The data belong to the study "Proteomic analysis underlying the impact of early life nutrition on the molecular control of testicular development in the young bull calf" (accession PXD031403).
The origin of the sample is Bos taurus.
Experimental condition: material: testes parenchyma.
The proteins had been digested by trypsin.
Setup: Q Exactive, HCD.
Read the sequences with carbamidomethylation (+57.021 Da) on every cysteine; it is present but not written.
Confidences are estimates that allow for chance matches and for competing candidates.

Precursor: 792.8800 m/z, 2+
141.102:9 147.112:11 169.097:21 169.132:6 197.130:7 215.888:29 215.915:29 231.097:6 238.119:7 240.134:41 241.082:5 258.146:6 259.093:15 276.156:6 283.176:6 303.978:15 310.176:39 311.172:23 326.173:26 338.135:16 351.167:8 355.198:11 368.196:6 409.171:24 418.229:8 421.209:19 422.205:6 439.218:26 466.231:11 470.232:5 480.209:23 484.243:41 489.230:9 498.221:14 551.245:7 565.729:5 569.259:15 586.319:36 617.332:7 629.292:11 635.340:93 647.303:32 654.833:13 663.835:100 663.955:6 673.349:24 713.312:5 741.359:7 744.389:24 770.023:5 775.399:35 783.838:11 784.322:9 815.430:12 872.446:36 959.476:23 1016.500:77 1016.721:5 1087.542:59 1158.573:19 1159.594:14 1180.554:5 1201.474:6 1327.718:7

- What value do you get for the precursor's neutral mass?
  (m/z − 1.00728) × 2 = 1583.745 Da.

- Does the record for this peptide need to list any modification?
  Nope.

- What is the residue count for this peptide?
  It has 18 residues.

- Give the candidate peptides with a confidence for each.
  * EEPAAAGSGAASPAAAEK | almost certain

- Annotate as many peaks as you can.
  - y1 +K, 147.112
- y2 +E, 276.156
- y4 +AA, 418.229
- y6 +PA, 586.319
- y7 +S, 673.349
- y8 +A, 744.389
- y9 +A, 815.430
- y10 +G, 872.446
- y11 +S, 959.476
- y12 +G, 1016.500
- y13 +A, 1087.542
- y14 +A, 1158.573
- y16^2+ +PA, 663.835
- b2 +EE, 259.093
- b5 +PAA, 498.221
- b6 +A, 569.259
- b8 +GS, 713.312
- y2-18, 258.146
- y16-18^2+, 654.833
- b2-18, 241.082
- b3-18, 338.135
- b4-18, 409.171
- b5-18, 480.209
- b6-18, 551.245
- a2, 231.097
- internal PA-28, 141.102
- internal PA, 169.097
- internal PAA, 240.134
- internal PAAA, 311.172